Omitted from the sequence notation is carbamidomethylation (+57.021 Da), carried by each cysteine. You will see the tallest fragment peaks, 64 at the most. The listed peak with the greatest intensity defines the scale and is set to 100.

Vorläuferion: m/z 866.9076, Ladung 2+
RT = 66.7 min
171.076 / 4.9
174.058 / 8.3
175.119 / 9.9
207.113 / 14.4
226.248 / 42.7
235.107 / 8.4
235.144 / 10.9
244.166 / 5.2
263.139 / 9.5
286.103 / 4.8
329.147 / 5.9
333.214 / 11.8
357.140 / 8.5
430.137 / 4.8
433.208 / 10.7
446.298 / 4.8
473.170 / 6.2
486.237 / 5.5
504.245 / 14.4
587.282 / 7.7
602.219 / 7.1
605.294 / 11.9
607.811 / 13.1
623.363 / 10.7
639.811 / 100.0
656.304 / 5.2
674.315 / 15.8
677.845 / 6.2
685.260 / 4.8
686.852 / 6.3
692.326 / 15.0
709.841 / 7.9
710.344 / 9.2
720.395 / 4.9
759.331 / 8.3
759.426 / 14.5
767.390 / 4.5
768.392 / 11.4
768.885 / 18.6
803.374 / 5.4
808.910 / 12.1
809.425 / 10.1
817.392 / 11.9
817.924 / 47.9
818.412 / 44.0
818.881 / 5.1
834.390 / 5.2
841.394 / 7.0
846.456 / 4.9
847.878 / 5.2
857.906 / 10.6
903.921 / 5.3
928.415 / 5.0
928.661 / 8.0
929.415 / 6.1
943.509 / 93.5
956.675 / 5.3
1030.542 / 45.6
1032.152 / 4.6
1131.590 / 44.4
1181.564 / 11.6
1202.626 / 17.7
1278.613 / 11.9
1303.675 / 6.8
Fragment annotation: 333.214 y3 +SVK; 446.298 y4 +I; 759.426 y7 +PSE; 846.456 y8 +S; 943.509 y9 +P; 1030.542 y10 +S; 1131.590 y11 +T; 1202.626 y12 +A; 1303.675 y13 +T; 263.139 b2 +VY; 430.137 b3 +S[+79.9663]; 602.219 b5 +TA; 686.852 y14-H3PO4²⁺; 433.208 b4-H3PO4; 504.245 b5-H3PO4; 605.294 b6-H3PO4; 685.260 b6-H2O; 692.326 b7-H3PO4; 235.144 a2; 817.924 precursor-H3PO4²⁺; 857.906 precursor-H2O²⁺
Possible identities: {"VYS[+79.9663]TATSPSPSEISVK": "possible, 50%", "VYS[+79.9663]TATSPSPSELSVK": "possible, 50%"}
These differ only by I and L, which have the same mass.
Observed mass: 1731.801 Da

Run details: Sample species: Arabidopsis thaliana. Experimental condition: strain: Col-0; genotype: wild type; material: root; treatment: abscisic acid (ABA); dose: 50 µM; time: 0 min; extract: phosphopeptide enrichment (HAMMOC). The proteins underwent trypsin digestion. How were the spectra acquired? On Q Exactive, using HCD.